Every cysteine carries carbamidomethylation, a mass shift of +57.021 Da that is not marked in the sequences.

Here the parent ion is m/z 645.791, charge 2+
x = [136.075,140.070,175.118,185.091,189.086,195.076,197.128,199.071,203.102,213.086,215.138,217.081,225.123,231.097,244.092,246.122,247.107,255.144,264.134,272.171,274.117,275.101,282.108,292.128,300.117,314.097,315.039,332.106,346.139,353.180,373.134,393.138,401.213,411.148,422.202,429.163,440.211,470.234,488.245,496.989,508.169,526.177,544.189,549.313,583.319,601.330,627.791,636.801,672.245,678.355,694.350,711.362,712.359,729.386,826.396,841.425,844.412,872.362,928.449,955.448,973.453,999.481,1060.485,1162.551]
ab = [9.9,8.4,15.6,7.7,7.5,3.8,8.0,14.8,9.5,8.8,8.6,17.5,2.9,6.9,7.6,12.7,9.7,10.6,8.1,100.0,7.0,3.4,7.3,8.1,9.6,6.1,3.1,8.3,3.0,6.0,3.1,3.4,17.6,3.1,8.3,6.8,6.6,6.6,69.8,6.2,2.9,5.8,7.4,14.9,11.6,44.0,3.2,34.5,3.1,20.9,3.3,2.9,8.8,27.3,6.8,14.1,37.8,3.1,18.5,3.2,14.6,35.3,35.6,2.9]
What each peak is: 175.118 y1, 189.086 internal TS, 199.071 internal SE-H2O, 203.102 a2, 213.086 b2-H2O, 217.081 internal SE, 231.097 b2, 244.092 internal DQ, 255.144 y2-NH3, 272.171 y2, 300.117 b3-H2O, 314.097 internal SED-H2O, 332.106 internal SED, 373.134 internal EDQ, 401.213 y3, 429.163 b4-H2O, 470.234 y4-H2O, 488.245 y4, 544.189 b5-H2O, 583.319 y5-H2O, 601.330 y5, 672.245 b6-H2O, 712.359 y6-NH3, 729.386 y6, 826.396 y7-H2O, 844.412 y7, 872.362 b8-H2O, 955.448 y8-H2O, 973.453 y8, 1060.485 y9
Top candidate: ETSEDQLSEPR
Match confidence: very strong
Molecular formula: C51H83N15O24; Monoisotopic mass: 1289.5735 Da; Bonds covered: 9 of 10; Protein match: Transmembrane protein 108 (TMEM108, Q6UXF1); Location: 532-542; Measured neutral mass: 1289.567 Da

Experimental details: Sample organism: Homo sapiens. Fragmentation was done with HCD.